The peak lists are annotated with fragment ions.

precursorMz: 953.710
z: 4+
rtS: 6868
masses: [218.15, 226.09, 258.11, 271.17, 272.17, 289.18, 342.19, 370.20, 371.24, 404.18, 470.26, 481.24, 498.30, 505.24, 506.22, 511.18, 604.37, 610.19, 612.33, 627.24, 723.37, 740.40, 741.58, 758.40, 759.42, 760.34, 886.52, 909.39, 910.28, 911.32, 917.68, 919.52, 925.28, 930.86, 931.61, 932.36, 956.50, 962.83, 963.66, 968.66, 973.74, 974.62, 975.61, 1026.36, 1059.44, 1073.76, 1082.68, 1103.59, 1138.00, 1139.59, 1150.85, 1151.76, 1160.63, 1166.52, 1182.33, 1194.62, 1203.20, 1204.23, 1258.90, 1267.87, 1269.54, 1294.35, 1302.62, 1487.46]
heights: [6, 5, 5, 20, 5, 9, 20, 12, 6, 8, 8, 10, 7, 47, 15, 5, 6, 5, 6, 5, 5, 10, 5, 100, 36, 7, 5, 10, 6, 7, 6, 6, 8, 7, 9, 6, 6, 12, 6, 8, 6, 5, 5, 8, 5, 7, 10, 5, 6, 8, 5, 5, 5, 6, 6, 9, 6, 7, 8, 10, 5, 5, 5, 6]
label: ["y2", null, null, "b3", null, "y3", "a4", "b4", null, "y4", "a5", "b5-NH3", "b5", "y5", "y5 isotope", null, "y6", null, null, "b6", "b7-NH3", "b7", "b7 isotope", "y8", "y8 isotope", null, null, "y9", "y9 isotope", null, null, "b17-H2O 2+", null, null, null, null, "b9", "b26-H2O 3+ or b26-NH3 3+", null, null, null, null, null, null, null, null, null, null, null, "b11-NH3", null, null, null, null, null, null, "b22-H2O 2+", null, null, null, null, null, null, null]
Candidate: VGNVQELSELSEQVLETLHDAMHETLC[Trioxidation]PGVTDAAK
Confidence in the match: 80%
Measured neutral mass: 3810.811 Da

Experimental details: In terms of species, the sample is from Homo sapiens. Sample conditions: material: skeletal muscle biopsy; clinical group: healthy (no neuromuscular disorder); extract: whole tissue protein lysate, tryptic digest. Enzymatic digestion was performed using trypsin. The instrument was Orbitrap Fusion Lumos, and the fragmentation method was HCD. The fragment scans are low resolution (about ±0.5 m/z).